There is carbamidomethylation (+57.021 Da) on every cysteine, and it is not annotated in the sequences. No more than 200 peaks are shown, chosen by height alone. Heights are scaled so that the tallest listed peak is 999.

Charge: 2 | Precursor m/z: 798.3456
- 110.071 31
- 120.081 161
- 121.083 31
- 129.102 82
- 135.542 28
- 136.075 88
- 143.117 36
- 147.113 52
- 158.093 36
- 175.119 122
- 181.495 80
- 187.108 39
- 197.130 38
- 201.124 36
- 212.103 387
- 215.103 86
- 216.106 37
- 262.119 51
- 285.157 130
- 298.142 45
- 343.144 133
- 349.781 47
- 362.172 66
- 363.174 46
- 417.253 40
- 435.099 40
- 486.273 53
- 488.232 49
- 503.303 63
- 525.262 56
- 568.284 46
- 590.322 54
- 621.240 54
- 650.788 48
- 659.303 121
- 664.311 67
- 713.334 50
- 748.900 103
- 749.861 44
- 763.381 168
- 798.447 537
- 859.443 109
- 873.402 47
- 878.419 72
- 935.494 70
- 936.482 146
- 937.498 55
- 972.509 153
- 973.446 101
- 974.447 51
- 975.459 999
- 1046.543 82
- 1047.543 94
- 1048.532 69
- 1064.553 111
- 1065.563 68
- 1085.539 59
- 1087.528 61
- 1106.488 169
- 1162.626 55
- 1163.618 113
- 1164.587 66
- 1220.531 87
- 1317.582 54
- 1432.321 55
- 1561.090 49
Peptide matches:
1) YDPNMPDVCLTDR	near certain
PTMs: only the fixed ones; Molecular formula: C66H102N18O24S2; Calculated mass: 1594.6756 Da; Mass error: +0.7 ppm; Matched intensity: 36%; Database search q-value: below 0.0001; From protein: Phosphoglycerate mutase family protein (TGME49_276210, S8GJA5); Protein positions: 491-503; Taxon: Toxoplasma gondii; Observed mass: 1594.677 Da; Order not shown by the fragments: Y1-D2, C9-D12
Assigned peaks:
136.075: Imm-Y
158.093: y1-NH3
175.119: y1
343.144: internal-PNM
486.273: y4-H2O
488.232: y8²⁺
621.240: b5
650.788: y11-NH3²⁺
659.303: y11²⁺
664.311: y5
763.381: y6
878.419: y7
975.459: y8
1106.488: y9
1220.531: y10
1317.582: y11

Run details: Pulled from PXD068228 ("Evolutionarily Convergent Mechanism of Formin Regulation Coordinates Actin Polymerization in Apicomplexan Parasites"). Organism: Toxoplasma gondii ME49. Bead-bound proteins boiled in reducing buffer, partly separated on 12% Bis-Tris gel, Coomassie-stained, excised, reduced, alkylated, trypsin-digested in gel; 2 h C18 nanoLC on Orbitrap Eclipse, data-dependent HCD MS2. Conditions of this sample: strain: ME49; extract: in-gel tryptic digest. The proteins were cleaved with trypsin. The mass spectrometer used for acquisition was Orbitrap Eclipse.